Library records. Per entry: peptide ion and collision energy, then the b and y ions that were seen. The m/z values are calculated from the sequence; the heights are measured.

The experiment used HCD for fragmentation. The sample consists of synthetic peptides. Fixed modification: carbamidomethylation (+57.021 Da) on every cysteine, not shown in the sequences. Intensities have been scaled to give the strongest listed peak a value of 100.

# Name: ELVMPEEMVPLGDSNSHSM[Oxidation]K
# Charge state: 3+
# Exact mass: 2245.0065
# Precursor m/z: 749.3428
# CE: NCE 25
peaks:
243.1339		37 b2
342.2024		41 b3
360.1607		2 y6++
381.1802		2 y3
473.2428		5 b4
594.7693		20 y11++
644.3035		3 y12++
709.8238		2 y13++
774.3451		4 y14++
806.3461		3 y7
828.3808		2 b7
838.8663		3 y15++
887.3928		100 y16++
952.9130		26 y17++
959.4213		3 b8
978.3945		6 y9
1002.4472		8 y18++
1058.4896		1 b9
1091.4786		1 y10
1188.5314		43 y11
1287.5997		3 y12
1418.6403		1 y13

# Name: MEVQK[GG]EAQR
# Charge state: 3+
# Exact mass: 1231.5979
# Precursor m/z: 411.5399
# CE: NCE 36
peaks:
175.1190		68 y1
261.0904		66 b2
303.1775		29 y2
360.1588		8 b3
374.2146		100 y3
503.2572		97 y4
745.3951		37 y5
873.4537		16 y6

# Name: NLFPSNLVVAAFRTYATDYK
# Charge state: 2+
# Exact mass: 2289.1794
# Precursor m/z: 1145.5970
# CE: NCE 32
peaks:
147.1128		5 y1
228.1343		57 b2
310.1761		41 y2
375.2027		52 b3
425.2031		8 y3
526.2507		7 y4
559.2875		8 b5
597.2878		4 y5
760.3512		3 y6
786.4145		10 b7
861.3989		3 y7
958.4993		100 y17++
1017.5000		4 y8
1032.0334		39 y18++
1088.5754		5 y19++
1164.5684		12 y9
1235.6055		13 y10
1306.6426		19 y11
1405.7111		24 y12
1504.7794		18 y13
1915.9912		12 y17

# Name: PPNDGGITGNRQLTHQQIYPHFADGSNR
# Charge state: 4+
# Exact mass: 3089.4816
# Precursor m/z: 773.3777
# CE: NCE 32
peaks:
175.1190		7 y1
195.1128		3 b2
309.1557		4 b3
424.1827		16 b4
433.2154		47 y4
452.2070		27 y8++
500.7334		56 y9++
540.2651		6 b11++
548.2423		12 y5
557.2659		2 y14+++
562.9484		30 b16+++
582.2651		14 y10++
605.6346		100 b17+++
619.2794		33 y6
643.3293		51 b18+++
651.3097		3 b7
660.8364		4 b13++
697.6837		26 b19+++
711.3602		8 b14++
723.3630		2 y18+++
730.0347		2 b20+++
761.3773		3 y19+++
766.3478		62 y7
766.8657		3 y13++
775.7209		18 b21+++
779.8896		25 b15++
780.3845		21 y20+++
814.0670		3 y21+++
824.7438		3 b22+++
835.3951		7 y14++
843.9189		17 b16++
848.4228		4 b23+++
886.7651		11 b24+++
889.7760		13 y24+++
903.4067		18 y8
907.9482		26 b17++
928.1183		8 y25+++
964.4903		27 b18++
966.1326		14 y26+++
998.4836		26 y27+++
1000.4595		81 y9
1006.4903		2 y17++
1046.0220		26 b19++
1163.5228		26 y10
1220.5969		3 y21++
1276.6069		9 y11
1391.6738		2 y25++
1404.6655		5 y12

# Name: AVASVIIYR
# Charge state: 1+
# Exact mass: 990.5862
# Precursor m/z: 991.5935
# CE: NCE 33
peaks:
175.1190		100 y1
242.1499		17 b3
329.1819		37 b4
338.1823		19 y2
428.2504		64 b5
541.3344		38 b6
654.4185		26 b7

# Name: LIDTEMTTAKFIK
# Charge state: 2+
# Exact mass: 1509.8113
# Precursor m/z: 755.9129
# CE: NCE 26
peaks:
147.1128		25 y1
227.1754		38 b2
260.1969		11 y2
342.2024		27 b3
407.2653		13 y3
443.2500		10 b4
534.7916		2 y9++
535.3602		12 y4
552.7839		2 b10++
572.2926		12 b5
585.3154		27 y10++
606.3973		11 y5
626.3181		2 b11++
642.8289		88 y11++
699.3708		37 y12++
703.3331		7 b6
707.4450		19 y6
808.4927		46 y7
939.5332		63 y8
976.4656		3 b9
1068.5758		41 y9
1104.5605		3 b10
1169.6234		29 y10
1251.6289		16 b11
1284.6504		100 y11
1364.7130		15 b12
1397.7345		2 y12

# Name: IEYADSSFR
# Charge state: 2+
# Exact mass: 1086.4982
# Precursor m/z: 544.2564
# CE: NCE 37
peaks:
175.1190		17 y1
243.1339		47 b2
322.1874		4 y2
406.1973		2 b3
409.2194		5 y3
496.2514		83 y4
611.2784		32 y5
682.3155		44 y6
845.3788		100 y7
974.4214		34 y8

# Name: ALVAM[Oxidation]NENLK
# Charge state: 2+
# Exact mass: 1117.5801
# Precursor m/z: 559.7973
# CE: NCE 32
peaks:
147.1128		8 y1
185.1284		100 b2
260.1969		4 y2
284.1969		21 b3
355.2340		3 b4
374.2398		12 y3
382.6840		8 y6++
418.2025		16 y7++
467.7368		16 y8++
503.2824		6 y4
524.2788		2 y9++
617.3253		24 y5
764.3607		34 y6
835.3978		88 y7
934.4662		40 y8

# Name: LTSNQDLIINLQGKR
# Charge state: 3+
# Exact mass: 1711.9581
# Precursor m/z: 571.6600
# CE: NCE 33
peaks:
175.1190		21 y1
215.1390		48 b2
301.1927		4 y5++
303.2139		3 y2
358.2141		9 y6++
360.2354		29 y3
414.7561		22 y7++
416.2140		2 b4
471.2982		17 y8++
488.2939		35 y4
527.8402		16 y9++
544.2725		3 b5
585.3537		21 y10++
601.3780		27 y5
649.3830		20 y11++
659.2995		12 b6
706.4044		23 y12++
715.4210		88 y6
749.9205		63 y13++
772.3835		8 b7
800.4443		33 y14++
828.5050		100 y7
885.4677		4 b8
941.5891		46 y8
1054.6731		18 y9
1169.7001		20 y10
1297.7587		4 y11

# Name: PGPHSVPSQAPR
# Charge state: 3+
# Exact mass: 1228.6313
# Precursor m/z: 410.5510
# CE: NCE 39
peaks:
136.5895		2 y2++
155.0815		21 b2
172.1080		3 y3++
175.1190		58 y1
195.1002		32 b4++
238.6162		34 b5++
272.1717		38 y2
288.1505		6 b6++
328.1797		15 y6++
343.2088		35 y3
389.1932		39 b4
421.2299		4 y8++
471.2674		46 y4
476.2252		24 b5
558.2994		100 y5
575.2936		14 b6
655.3522		85 y6

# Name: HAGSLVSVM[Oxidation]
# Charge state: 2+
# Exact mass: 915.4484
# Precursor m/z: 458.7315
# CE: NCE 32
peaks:
166.0532		100 y1
209.1033		17 b2
265.1216		16 y2
266.1248		4 b3
326.6743		2 b7++
352.1537		2 y3
353.1568		9 b4
466.2408		22 b5
565.3093		17 b6
652.3413		17 b7
751.4097		4 b8